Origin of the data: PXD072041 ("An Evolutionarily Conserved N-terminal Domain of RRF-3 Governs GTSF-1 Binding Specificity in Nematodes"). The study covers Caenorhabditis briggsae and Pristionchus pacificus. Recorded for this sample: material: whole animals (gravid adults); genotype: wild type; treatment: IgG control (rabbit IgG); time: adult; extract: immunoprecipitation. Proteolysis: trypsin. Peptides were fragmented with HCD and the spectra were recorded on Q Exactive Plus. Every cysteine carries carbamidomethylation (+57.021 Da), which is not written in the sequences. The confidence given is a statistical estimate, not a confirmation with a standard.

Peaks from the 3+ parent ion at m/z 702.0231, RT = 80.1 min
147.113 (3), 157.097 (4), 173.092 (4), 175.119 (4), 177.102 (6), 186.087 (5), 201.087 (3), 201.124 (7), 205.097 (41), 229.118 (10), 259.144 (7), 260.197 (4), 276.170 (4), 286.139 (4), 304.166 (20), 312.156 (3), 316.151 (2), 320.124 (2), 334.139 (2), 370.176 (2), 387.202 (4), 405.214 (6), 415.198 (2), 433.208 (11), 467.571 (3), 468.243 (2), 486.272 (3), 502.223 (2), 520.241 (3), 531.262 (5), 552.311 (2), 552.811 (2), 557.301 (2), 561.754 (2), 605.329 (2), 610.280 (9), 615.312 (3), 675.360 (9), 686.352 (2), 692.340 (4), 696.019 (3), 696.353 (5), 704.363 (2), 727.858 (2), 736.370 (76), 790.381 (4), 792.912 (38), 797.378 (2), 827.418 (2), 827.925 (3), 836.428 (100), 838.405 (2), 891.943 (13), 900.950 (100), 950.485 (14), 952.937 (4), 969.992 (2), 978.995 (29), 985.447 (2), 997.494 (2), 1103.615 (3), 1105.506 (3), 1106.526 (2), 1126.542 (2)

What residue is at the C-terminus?
Arginine, symbol R.

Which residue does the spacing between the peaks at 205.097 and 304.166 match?
The gap equals 99.069 and corresponds to valine (V), which has a residue mass of 99.068.

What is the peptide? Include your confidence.
FGVESLAPIERDDQVICR [confident]

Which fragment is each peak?
836.428 = y14^2+, 900.950 = y15^2+, 736.370 = y12^2+, 205.097 = b2, 792.912 = y13^2+, 978.995 = y17^2+, 304.166 = b3, 950.485 = y16^2+, 891.943 = y15-H2O^2+, 433.208 = b4, 229.118 = internal-VE, 675.360 = y5, 201.124 = internal-SL, 177.102 = a2, 405.214 = a4, 696.353 = p-NH3^3+, 531.262 = y8^2+, 286.139 = internal-GVE, 157.097 = internal-GV, 276.170 = a3, 175.119 = y1, 790.381 = y6, 692.340 = y11-NH3^2+, 827.925 = y14-H2O^2+ M+1, 615.312 = b6-H2O, 520.241 = b5, 696.019 = p-H2O^3+, 969.992 = y17-H2O^2+, 316.151 = internal-VES, 704.363 = b7, 827.418 = y14-H2O^2+, 686.352 = b7-H2O, 727.858 = y12-NH3^2+, 415.198 = b4-H2O

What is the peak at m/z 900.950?
For m/z 900.950, the assignment is y15^2+: the last 15 residues (ESLAPIERDDQVICR), charge 2+.

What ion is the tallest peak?
Ion y14^2+ is the peak at m/z 836.428: the last 14 residues (SLAPIERDDQVICR), charge 2+.

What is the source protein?
Uncharacterized protein (WBGene00104946, A0A8R1YFW3, Pristionchus pacificus), residues 198 to 215.